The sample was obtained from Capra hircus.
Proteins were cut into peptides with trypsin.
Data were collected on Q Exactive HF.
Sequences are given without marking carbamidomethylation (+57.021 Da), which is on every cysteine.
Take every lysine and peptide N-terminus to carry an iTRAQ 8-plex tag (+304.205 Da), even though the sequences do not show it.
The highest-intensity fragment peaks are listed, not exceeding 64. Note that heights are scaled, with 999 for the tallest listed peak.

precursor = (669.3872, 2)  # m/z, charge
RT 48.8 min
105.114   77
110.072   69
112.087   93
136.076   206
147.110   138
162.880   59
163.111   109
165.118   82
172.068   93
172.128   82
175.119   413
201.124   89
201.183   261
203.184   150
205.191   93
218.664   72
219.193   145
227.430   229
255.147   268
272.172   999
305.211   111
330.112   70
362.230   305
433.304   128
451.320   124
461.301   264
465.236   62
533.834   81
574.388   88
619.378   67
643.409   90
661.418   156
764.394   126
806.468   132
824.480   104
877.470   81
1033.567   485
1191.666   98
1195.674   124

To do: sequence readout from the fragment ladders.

The neutral mass of the precursor (m/z 669.3872, 2+) is 1336.760 Da.

In the y series, reading runs from the C-terminus and begins at water plus a proton (19.018):
y1 175.119: +156.101 = R
y2 272.172: +97.053 = P
y ion 764.394: +492.222 = an unassigned stretch
y ion 877.470: +113.076 = L/I
From the last y ion up to MH+: 460.30 = a gap that fits R, or G + V, after taking off the terminal +304.21 (order open)

b series, N-terminal end first, starting from the mass of a proton (1.007):
b1 362.230: +361.223 = G with the terminal +304.21
b2 461.301: +99.071 = V
b3 574.388: +113.087 = L/I
b4 661.418: +87.030 = S
b5 824.480: +163.062 = Y

b 824.480 plus y 272.172 differs from the neutral mass plus two protons by 242.12 = a gap that fits E + L/I (order open)

So far the sequence reads GVLSY[242.12]PR, with masses in place of the unread parts. L = Leu or Ile.

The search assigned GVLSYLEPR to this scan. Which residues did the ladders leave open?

242.12: LE, 242.127 by calculation
Peptide mass: 1336.766 Da (calculated).

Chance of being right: 99%
What each peak is: 112.087 (imm. R-NH3) | 136.076 (imm. Y) | 175.119 (y1) | 201.124 (internal LS) | 255.147 (y2-NH3) | 272.172 (y2) | 305.211 (intact tag) | 362.230 (b1) | 433.304 (a2) | 461.301 (b2) | 574.388 (b3) | 643.409 (b4-H2O) | 661.418 (b4) | 764.394 (y6) | 806.468 (b5-H2O) | 824.480 (b5) | 877.470 (y7)